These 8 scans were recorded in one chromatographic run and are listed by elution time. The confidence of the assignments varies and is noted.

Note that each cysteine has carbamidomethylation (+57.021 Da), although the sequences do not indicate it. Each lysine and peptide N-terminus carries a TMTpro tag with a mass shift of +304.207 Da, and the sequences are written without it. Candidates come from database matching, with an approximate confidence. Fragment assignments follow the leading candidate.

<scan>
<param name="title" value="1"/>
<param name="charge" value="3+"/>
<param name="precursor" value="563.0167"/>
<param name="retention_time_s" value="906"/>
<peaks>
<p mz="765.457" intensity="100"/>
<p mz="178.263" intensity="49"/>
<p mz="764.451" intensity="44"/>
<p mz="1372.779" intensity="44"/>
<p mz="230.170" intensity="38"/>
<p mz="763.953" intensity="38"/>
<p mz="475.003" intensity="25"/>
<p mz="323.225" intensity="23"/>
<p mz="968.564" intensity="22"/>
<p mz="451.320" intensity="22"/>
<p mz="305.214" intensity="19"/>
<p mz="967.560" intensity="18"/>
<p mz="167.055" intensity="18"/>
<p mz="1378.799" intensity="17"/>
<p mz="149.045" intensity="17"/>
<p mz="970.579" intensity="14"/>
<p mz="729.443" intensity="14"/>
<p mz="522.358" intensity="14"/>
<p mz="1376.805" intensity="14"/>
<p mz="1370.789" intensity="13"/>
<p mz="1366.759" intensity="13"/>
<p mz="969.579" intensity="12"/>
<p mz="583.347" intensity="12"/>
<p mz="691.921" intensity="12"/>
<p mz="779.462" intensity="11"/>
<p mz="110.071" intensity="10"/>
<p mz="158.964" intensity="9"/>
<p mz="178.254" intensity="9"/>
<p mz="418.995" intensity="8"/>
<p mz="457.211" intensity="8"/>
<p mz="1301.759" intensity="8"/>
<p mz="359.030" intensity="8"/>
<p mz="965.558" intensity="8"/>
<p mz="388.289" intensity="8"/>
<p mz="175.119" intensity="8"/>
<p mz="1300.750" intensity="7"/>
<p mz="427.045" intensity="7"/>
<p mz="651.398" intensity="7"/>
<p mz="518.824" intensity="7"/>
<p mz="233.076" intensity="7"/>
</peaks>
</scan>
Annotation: y1 +K = 451.320, y2 +A = 522.358, y3 +E = 651.398, y4 +Q = 779.462, b4^2+ = 518.824, b5^2+ +E = 583.347, cleaved tag = 305.214
Putative IDs:
1. GNKQEAK, 80%

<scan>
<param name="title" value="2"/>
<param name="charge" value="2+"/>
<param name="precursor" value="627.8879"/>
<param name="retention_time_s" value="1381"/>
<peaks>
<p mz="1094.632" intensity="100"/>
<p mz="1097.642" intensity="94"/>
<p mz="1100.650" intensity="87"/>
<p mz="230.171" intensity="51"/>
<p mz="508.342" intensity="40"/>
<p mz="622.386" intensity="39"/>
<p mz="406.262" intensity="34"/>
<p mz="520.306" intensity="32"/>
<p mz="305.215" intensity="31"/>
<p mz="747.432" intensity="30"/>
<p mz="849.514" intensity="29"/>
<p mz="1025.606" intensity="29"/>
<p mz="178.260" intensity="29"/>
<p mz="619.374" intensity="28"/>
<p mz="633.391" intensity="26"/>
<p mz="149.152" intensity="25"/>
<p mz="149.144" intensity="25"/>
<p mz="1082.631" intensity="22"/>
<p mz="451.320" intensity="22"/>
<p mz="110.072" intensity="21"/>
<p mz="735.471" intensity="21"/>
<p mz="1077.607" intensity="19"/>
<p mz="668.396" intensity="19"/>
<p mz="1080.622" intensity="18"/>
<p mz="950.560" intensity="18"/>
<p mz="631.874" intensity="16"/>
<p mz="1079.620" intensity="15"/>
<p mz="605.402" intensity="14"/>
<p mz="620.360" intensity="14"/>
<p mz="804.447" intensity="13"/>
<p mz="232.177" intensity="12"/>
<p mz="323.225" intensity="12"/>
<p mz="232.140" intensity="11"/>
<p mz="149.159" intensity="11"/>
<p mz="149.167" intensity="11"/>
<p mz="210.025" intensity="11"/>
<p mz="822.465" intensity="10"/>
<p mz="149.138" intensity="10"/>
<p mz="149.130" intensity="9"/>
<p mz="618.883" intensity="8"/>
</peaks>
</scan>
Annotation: no ion series assigned
Putative IDs: no reliable match

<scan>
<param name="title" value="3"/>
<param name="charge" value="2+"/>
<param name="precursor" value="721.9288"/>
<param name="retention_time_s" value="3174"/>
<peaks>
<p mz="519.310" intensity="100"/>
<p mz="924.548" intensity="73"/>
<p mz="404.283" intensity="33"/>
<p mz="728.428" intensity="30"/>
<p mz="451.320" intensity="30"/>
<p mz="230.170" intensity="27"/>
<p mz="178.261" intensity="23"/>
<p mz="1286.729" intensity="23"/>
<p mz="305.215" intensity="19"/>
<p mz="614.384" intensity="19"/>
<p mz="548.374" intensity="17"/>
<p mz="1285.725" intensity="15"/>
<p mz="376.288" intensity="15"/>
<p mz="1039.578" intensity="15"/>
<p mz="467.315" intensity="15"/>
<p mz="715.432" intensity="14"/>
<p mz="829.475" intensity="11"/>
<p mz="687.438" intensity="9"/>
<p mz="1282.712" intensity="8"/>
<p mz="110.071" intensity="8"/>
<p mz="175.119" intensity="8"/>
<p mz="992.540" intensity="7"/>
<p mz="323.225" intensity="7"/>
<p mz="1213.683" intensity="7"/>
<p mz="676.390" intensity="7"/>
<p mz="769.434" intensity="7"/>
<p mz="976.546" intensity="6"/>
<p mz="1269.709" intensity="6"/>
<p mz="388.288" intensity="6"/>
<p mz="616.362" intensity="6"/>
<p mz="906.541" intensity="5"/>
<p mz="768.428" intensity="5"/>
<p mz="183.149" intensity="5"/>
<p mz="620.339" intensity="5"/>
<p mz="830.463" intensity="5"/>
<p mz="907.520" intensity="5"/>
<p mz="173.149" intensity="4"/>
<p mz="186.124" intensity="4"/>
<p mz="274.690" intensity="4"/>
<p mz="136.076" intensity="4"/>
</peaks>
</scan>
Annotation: no ion series assigned
Putative IDs: no reliable match

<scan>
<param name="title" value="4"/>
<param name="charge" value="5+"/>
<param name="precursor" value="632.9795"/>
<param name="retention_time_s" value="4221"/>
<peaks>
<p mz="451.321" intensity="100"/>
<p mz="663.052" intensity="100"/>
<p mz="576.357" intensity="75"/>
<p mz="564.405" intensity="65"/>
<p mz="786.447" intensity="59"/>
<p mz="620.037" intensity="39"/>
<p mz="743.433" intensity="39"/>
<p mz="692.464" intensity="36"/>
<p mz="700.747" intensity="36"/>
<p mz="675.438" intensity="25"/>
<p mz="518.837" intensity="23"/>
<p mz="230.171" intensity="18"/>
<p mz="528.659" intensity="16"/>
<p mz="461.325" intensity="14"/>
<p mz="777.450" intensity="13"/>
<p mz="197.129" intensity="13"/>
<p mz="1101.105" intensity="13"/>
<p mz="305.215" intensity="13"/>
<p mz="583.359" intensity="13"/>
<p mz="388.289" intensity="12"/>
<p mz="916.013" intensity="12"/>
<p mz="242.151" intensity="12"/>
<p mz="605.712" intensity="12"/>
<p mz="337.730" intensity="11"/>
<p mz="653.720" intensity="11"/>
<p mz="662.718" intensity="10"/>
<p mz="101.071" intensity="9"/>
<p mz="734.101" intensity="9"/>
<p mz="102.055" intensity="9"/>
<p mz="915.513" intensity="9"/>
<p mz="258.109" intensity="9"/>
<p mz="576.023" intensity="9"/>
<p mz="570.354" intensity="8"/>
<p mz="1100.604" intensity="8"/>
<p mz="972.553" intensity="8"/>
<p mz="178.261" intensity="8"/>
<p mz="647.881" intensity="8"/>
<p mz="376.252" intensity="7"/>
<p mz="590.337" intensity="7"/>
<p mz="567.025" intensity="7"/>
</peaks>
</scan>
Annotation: no ion series assigned
Putative IDs: unknown

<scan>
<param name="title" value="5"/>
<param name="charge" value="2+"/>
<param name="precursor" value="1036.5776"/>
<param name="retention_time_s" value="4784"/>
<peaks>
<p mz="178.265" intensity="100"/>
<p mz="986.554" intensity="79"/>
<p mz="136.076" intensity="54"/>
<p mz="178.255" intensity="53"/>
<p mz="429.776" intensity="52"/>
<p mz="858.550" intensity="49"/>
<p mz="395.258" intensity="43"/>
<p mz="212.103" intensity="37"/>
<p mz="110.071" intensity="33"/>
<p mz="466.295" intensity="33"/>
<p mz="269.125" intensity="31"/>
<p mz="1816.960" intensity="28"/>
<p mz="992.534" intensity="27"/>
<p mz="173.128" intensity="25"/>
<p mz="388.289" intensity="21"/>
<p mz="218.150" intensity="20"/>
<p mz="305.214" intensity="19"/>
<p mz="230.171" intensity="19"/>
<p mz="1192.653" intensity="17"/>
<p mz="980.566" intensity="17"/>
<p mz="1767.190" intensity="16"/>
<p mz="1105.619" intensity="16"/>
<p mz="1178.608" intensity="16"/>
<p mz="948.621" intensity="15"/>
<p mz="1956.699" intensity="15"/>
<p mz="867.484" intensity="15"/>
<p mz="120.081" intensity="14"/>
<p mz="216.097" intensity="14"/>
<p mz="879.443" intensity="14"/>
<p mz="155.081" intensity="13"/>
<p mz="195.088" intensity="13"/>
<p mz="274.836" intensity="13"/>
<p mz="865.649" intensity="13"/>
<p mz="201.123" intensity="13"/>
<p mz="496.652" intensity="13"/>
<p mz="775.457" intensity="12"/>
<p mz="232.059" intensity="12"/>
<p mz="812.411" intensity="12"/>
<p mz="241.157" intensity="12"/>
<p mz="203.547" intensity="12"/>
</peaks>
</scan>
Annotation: no ion series assigned
Putative IDs: no confident match

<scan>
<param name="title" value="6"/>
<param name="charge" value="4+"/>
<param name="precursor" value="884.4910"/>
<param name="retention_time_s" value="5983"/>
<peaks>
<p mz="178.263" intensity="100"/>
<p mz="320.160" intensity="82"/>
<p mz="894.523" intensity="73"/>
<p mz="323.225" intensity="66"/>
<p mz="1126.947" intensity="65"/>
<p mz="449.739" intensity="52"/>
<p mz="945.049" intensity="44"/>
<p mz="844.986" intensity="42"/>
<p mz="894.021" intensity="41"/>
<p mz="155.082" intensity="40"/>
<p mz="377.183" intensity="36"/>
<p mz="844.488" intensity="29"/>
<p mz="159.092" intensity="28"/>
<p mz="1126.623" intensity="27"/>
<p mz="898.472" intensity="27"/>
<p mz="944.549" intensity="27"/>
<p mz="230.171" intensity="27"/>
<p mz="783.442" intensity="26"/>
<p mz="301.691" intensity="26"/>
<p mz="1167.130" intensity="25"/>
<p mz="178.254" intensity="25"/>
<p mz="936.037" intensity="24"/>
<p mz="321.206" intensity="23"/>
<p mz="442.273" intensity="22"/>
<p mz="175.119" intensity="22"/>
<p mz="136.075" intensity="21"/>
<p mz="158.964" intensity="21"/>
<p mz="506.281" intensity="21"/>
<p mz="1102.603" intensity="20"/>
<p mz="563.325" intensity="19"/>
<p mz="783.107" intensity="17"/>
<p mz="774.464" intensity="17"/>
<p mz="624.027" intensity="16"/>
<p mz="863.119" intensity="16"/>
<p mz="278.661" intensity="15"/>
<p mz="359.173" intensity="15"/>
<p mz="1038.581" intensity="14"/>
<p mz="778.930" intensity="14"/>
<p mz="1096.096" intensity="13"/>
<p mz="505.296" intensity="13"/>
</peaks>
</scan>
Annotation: y1 +R = 175.119, y5^2+ = 301.691, y14^2+ = 778.930, y19^3+ = 783.107, b2 +AE = 505.296, b5 +IGV = 774.464, b15^2+ = 1038.581, y19^3+ isotope = 783.442
Putative IDs:
1. AEIGVIEGDKEAASPGLMTVLQDTLGRR, 85%
Molecular formula: C140[13C]14H262N38[15N]4O49S | Protein: Advillin (Avil, O88398) | Order taken from the database: A1-E2, I3-V5, I6-D9, K10-S14, G16-D23, T24-R27

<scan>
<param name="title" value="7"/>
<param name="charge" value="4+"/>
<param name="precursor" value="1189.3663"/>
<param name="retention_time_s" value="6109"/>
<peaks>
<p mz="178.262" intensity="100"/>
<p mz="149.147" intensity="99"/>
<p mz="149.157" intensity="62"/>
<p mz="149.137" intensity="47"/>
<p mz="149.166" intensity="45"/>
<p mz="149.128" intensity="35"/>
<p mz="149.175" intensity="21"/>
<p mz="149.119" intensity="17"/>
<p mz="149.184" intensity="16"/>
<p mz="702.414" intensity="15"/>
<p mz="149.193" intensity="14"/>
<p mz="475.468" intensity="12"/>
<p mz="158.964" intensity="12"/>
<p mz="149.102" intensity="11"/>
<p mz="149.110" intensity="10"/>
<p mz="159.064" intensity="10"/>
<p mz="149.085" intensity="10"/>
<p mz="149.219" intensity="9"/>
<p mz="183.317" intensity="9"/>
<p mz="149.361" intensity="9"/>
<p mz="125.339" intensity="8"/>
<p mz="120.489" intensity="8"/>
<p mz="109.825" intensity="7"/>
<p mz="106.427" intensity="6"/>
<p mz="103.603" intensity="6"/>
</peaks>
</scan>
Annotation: no ion series assigned
Putative IDs: not identified

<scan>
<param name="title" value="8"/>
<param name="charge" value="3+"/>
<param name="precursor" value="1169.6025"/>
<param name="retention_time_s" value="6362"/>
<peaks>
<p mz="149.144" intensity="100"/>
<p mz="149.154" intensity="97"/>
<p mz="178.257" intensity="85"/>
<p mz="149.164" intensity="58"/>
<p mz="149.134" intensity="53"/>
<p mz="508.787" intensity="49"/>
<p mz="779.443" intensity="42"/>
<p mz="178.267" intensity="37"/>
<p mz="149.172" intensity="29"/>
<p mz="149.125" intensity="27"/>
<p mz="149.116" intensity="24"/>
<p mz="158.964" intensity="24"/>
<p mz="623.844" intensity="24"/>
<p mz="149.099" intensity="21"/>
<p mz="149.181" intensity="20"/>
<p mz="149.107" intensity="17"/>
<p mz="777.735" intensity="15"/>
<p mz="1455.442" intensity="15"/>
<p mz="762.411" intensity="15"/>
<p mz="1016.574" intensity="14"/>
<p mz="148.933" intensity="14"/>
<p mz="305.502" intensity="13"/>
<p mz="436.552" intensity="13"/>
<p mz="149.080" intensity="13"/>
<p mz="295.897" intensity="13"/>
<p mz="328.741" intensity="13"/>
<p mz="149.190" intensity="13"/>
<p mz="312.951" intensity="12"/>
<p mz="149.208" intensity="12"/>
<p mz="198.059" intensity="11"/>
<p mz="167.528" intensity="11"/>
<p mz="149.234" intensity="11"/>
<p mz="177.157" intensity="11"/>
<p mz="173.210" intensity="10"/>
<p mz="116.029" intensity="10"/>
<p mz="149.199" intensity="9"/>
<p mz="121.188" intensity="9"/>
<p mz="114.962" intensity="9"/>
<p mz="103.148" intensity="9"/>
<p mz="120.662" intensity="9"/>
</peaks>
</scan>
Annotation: y4 = 779.443, b6 = 1016.574, y4-NH3 = 762.411
Putative IDs:
1. QQDLNIMVLASSSTVVMQDESFPACK, 60%

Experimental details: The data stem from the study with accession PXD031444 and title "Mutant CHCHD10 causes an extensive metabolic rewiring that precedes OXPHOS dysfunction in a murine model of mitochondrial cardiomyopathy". The origin of the sample is Mus musculus. Conditions of this sample: material: heart. The proteins underwent trypsin digestion. MS/MS on Orbitrap Fusion Lumos, fragmentation by HCD.